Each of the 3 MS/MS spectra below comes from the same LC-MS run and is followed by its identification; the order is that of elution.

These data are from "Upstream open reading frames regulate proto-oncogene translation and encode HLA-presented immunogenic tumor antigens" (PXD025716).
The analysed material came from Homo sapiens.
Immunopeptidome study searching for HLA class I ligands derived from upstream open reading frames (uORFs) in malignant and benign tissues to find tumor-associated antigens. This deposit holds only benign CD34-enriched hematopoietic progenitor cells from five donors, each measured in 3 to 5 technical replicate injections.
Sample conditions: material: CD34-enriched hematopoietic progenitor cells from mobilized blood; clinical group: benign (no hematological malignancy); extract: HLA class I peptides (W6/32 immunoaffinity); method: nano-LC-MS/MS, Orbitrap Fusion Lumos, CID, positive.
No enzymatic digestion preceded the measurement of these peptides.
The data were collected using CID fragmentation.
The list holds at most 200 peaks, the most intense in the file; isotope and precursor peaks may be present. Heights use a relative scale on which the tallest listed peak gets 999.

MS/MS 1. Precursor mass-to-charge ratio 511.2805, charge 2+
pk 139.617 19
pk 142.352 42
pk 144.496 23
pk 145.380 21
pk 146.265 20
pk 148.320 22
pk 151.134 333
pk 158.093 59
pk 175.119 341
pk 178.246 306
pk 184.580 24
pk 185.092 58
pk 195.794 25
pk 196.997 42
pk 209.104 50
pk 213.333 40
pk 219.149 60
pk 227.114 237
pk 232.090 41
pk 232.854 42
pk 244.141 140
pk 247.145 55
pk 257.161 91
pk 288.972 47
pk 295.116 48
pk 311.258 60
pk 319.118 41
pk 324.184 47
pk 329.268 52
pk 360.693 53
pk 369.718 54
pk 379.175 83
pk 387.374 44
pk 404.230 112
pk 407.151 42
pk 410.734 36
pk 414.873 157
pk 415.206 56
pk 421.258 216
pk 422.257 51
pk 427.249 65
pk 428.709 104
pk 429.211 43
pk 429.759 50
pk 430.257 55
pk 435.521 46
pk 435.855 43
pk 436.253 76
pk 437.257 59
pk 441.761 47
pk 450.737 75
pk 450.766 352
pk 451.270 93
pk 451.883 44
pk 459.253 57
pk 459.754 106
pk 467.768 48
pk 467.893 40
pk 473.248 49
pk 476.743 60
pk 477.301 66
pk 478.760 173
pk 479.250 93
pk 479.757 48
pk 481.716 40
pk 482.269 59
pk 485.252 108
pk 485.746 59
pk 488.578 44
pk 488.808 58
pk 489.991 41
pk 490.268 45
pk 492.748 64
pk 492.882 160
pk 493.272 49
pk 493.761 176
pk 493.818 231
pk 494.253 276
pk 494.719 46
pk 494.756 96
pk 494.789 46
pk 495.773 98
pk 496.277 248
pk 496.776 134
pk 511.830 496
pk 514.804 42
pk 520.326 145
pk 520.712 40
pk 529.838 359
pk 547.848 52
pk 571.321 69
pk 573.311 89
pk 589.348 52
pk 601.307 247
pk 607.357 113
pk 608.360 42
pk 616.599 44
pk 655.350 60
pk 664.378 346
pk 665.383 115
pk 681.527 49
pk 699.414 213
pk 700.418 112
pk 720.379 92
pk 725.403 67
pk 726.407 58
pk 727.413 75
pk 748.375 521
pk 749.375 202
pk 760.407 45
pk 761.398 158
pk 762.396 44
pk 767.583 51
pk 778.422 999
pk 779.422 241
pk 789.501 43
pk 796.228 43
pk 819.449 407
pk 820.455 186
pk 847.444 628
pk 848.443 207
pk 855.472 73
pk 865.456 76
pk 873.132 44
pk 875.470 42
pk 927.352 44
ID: SRNGSVFVR, 0.99
Peak labels: 175.119 y1, 421.258 y3, 520.326 y4, 607.357 y5, 664.378 y6, 778.422 y7, 467.768 y8(2+), 244.141 b2, 415.206 b4, 601.307 b6, 748.375 b7, 847.444 b8, 158.093 y1-17, 257.161 y2-17, 404.230 y3-17, 589.348 y5-18, 760.407 y7-18, 761.398 y7-17, 459.253 y8-17(2+), 227.114 b2-17, 573.311 a6, 720.379 a7, 819.449 a8, 608.360 y5 13C, 665.383 y6 13C, 749.375 b7 13C, 762.396 y7-17 13C, 779.422 y7 13C, 820.455 a8 13C, 848.443 b8 13C

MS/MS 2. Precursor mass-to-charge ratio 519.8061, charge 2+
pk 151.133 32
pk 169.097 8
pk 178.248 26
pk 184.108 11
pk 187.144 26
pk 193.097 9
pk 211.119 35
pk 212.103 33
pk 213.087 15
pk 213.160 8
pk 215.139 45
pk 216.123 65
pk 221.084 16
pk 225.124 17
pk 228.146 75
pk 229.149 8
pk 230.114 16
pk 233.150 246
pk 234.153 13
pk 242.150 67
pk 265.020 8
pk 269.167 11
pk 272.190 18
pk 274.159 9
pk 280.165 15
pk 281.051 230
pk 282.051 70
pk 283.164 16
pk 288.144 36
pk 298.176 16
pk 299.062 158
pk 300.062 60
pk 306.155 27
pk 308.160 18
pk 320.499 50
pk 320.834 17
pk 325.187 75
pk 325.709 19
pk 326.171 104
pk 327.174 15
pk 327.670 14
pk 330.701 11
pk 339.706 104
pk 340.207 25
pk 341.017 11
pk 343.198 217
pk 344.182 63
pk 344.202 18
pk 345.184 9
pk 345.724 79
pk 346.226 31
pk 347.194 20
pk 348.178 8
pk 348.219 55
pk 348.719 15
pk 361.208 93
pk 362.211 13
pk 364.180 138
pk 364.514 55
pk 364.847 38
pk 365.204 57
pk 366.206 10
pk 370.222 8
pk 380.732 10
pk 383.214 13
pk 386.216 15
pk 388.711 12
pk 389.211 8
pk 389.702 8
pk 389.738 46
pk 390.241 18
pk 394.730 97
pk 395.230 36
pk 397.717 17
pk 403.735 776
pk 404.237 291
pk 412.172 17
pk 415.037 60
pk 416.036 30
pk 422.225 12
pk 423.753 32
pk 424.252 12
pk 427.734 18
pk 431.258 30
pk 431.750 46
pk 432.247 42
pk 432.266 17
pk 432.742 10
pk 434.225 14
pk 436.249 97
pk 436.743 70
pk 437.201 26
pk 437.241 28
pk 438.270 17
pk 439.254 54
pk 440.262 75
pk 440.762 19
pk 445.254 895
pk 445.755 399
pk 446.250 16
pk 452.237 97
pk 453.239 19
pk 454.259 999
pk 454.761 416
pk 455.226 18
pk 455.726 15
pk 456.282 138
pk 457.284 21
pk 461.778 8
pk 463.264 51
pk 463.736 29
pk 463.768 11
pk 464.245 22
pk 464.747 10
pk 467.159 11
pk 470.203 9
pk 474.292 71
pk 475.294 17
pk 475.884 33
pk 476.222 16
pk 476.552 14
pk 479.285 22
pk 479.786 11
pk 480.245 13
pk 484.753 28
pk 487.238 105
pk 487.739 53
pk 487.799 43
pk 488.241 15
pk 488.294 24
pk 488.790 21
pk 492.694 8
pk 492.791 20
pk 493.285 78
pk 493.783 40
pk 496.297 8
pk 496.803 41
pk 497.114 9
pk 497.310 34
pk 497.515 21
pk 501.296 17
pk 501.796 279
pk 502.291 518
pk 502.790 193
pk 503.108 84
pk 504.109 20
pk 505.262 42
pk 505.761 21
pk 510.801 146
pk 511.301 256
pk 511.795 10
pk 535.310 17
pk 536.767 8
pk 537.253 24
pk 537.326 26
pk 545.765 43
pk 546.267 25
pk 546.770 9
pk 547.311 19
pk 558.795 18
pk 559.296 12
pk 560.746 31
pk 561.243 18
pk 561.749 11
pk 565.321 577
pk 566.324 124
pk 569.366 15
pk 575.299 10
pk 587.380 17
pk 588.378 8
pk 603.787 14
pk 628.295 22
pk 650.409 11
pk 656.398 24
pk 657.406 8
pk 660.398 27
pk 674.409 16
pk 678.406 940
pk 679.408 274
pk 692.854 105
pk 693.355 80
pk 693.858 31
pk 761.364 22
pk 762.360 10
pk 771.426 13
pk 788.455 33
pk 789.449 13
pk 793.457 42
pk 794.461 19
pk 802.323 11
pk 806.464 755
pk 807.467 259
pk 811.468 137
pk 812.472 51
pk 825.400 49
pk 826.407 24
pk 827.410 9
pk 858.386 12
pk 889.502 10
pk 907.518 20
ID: ARHSLLQTL, 0.99
Peak labels: 233.150 y2, 361.208 y3, 474.292 y4, 587.380 y5, 674.409 y6, 811.468 y7, 228.146 b2, 365.204 b3, 452.237 b4, 565.321 b5, 283.164 b5(2+), 678.406 b6, 339.706 b6(2+), 806.464 b7, 403.735 b7(2+), 907.518 b8, 454.259 b8(2+), 215.139 y2-18, 343.198 y3-18, 344.182 y3-17, 456.282 y4-18, 569.366 y5-18, 656.398 y6-18, 793.457 y7-18, 211.119 b2-17, 347.194 b3-18, 348.178 b3-17, 434.225 b4-18, 547.311 b5-18, 274.159 b5-18(2+), 660.398 b6-18, 330.701 b6-18(2+), 788.455 b7-18, 394.730 b7-18(2+), 889.502 b8-18, 445.254 b8-18(2+), 537.326 a5, 650.409 a6, 510.801 precursor-18(2+), 212.103 int QT-18, 230.114 int QT, 242.150 int LQ, 229.149 b2 13C, 234.153 y2 13C, 340.207 b6(2+) 13C, 344.202 y3-18 13C, 345.184 y3-17 13C, 362.211 y3 13C, 366.206 b3 13C, 395.230 b7-18(2+) 13C, 404.237 b7(2+) 13C, 445.755 b8-18(2+) 13C, 453.239 b4 13C, 454.761 b8(2+) 13C, 457.284 y4-18 13C, 475.294 y4 13C, 566.324 b5 13C, 657.406 y6-18 13C, 679.408 b6 13C, 794.461 y7-18 13C, 807.467 b7 13C, 812.472 y7 13C

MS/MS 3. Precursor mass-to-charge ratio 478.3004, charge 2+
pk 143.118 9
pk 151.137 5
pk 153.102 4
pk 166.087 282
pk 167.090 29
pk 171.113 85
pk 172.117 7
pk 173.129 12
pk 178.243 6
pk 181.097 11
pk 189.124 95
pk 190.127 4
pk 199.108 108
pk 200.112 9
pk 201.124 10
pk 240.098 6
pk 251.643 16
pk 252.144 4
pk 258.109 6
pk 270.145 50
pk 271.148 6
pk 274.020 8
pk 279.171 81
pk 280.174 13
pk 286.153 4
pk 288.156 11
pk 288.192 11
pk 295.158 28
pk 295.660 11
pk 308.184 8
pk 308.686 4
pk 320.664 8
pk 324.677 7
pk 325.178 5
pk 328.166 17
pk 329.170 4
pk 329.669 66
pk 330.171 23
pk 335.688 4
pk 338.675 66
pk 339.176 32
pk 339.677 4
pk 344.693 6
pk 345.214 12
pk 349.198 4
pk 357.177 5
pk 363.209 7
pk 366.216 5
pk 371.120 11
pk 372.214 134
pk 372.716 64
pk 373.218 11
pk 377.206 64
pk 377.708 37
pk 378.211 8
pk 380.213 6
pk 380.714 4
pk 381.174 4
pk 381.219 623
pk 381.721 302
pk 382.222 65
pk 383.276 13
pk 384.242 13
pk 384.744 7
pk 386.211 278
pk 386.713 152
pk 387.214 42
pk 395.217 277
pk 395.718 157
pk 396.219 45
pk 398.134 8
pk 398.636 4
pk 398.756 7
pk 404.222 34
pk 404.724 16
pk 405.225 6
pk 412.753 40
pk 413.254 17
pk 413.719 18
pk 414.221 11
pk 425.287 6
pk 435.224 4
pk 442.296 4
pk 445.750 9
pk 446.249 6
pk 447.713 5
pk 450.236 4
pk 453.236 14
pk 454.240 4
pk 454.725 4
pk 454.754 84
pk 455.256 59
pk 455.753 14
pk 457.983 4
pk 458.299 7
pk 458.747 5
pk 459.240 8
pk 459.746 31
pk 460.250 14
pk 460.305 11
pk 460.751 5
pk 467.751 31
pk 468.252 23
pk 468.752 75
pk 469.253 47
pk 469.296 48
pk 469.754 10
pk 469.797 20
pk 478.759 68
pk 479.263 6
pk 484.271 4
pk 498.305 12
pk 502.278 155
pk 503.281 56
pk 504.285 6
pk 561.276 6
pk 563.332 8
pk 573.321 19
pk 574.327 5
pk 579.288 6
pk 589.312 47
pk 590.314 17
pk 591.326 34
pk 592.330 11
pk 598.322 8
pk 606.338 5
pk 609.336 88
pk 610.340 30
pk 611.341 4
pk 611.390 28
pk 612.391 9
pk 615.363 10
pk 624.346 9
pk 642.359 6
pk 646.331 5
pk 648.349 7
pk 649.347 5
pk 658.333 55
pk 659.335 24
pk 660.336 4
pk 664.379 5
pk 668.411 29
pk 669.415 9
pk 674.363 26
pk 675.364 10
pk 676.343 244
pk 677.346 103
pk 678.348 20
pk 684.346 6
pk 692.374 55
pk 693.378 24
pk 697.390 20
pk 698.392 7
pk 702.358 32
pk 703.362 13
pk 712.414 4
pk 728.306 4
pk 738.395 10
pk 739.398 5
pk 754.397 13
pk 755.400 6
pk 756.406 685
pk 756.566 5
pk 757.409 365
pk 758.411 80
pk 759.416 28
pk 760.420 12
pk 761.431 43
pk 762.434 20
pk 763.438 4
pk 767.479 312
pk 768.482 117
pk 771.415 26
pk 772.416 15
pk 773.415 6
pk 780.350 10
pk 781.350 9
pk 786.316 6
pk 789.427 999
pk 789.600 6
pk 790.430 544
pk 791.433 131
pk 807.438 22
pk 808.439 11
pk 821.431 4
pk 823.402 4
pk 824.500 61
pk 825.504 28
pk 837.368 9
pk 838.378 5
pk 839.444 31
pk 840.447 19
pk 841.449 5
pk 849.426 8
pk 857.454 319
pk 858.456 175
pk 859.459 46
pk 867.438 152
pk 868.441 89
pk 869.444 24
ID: RLIDLGVGL, 0.90
Peak labels: 189.124 y2, 288.192 y3, 345.214 y4, 458.299 y5, 573.321 y6, 383.276 b3, 498.305 b4, 611.390 b5, 668.411 b6, 767.479 b7, 384.242 b7(2+), 824.500 b8, 412.753 b8(2+), 171.113 y2-18, 469.296 precursor-18(2+), 172.117 y2-18 13C, 190.127 y2 13C, 384.744 b7(2+) 13C, 413.254 b8(2+) 13C, 469.797 precursor-18(2+) 13C, 574.327 y6 13C, 612.391 b5 13C, 669.415 b6 13C, 768.482 b7 13C, 825.504 b8 13C
Probably co-isolated: PTFRSSLF [z=2] - 166.087 y1, 199.108 b2, 279.171 y2, 453.236 y4, 502.278 b4, 589.312 b5, 609.336 y5, 676.343 b6, 756.406 y6, 789.427 b7, 857.454 y7